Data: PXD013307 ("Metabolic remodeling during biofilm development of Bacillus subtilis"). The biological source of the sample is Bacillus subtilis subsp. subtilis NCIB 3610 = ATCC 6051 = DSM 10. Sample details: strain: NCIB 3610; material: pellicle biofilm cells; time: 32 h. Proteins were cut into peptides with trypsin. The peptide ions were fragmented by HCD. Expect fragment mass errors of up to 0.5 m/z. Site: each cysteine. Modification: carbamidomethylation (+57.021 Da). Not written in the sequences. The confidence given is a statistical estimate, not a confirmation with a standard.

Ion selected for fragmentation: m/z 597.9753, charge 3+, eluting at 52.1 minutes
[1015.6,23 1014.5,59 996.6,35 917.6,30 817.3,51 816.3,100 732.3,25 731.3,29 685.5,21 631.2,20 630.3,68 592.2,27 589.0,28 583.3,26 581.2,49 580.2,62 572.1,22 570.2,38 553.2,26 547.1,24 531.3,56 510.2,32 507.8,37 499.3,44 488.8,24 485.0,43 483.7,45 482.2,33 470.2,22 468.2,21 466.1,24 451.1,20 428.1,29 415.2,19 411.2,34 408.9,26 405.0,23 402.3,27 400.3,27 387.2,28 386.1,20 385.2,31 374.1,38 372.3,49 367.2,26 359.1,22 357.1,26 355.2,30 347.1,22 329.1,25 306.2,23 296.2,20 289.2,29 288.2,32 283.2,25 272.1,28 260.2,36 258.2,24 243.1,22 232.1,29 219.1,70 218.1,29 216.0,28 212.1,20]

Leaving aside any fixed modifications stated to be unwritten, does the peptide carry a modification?
No, none to report.

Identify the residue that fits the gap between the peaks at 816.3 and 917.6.
The gap comes to 101.3. The residue that fits is threonine (T), residue mass 101.0.

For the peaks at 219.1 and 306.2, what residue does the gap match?
Spacing 87.1 -> serine (S), residue mass 87.0.

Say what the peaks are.
  218.1 y2 +AK
  402.3 y4 +LA
  531.3 y5 +E
  630.3 y6 +V
  816.3 y7 +W
  917.6 y8 +T
  1014.5 y9 +P
  507.8 y9(2+)
  219.1 b2 +FA
  306.2 b3 +S
  488.8 b9(2+)
  272.1 y3-NH3
  685.5 y12-H2O(2+)
  387.2 b4-H2O
  547.1 b5-H2O
  592.2 precursor-H2O(3+)
  631.2 y6 isotope
  817.3 y7 isotope
  1015.6 y9 isotope

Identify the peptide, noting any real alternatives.
FASVCVNPTWVELAAK 99%

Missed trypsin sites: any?
There are none.